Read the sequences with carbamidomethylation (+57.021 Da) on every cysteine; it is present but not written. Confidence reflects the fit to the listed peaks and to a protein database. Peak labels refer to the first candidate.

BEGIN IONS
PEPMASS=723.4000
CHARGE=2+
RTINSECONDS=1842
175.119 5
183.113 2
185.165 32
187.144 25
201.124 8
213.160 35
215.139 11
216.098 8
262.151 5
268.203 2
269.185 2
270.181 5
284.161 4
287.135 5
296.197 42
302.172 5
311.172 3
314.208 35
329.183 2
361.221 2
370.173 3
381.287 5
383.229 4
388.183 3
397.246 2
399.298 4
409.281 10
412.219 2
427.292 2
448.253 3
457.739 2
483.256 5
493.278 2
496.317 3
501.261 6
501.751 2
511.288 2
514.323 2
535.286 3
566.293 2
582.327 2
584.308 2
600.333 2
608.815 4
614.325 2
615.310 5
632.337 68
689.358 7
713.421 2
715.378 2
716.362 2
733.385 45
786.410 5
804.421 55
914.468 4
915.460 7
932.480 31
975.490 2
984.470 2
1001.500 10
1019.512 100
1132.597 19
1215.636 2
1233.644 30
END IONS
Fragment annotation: 175.119 -> y1 +R, 262.151 -> y2 +S, 361.221 -> y3 +V, 448.253 -> y4 +S, 535.286 -> y5 +S, 632.337 -> y6 +P, 733.385 -> y7 +T, 804.421 -> y8 +A, 932.480 -> y9 +Q, 1019.512 -> y10 +S, 1132.597 -> y11 +I, 1233.644 -> y12 +T, 213.160 -> b2 +IV, 314.208 -> b3 +T, 427.292 -> b4 +I, 514.323 -> b5 +S, 713.421 -> b7 +QA, 614.325 -> y6-H2O, 615.310 -> y6-NH3, 715.378 -> y7-H2O, 716.362 -> y7-NH3, 786.410 -> y8-H2O, 914.468 -> y9-H2O, 915.460 -> y9-NH3, 457.739 -> y9-H2O++, 1001.500 -> y10-H2O, 501.751 -> y10-NH3++, 1215.636 -> y12-H2O, 608.815 -> y12-NH3++, 296.197 -> b3-H2O, 409.281 -> b4-H2O, 496.317 -> b5-H2O, 185.165 -> a2, 399.298 -> a4, 183.113 -> internal-VT-H2O, 187.144 -> internal-TI-CO, 201.124 -> internal-VT, 215.139 -> internal-TI, 216.098 -> internal-SQ, 284.161 -> internal-TIS-H2O, 287.135 -> internal-SQA, 302.172 -> internal-TIS, 311.172 -> internal-ISQ-H2O, 329.183 -> internal-ISQ, 388.183 -> internal-SQAT
First choice: IVTISQATPSSVSR
Est. probability: 0.99
PTMs: none
Chemical formula: C61H108N18O22
Bond coverage: 12 of 13
Source protein: NSFL1 cofactor p47 (NSFL1C, Q9UNZ2)
Precursor neutral mass: 1444.785 Da

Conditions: Sample source (organism): Homo sapiens. Tandem mass spectra were obtained by HCD.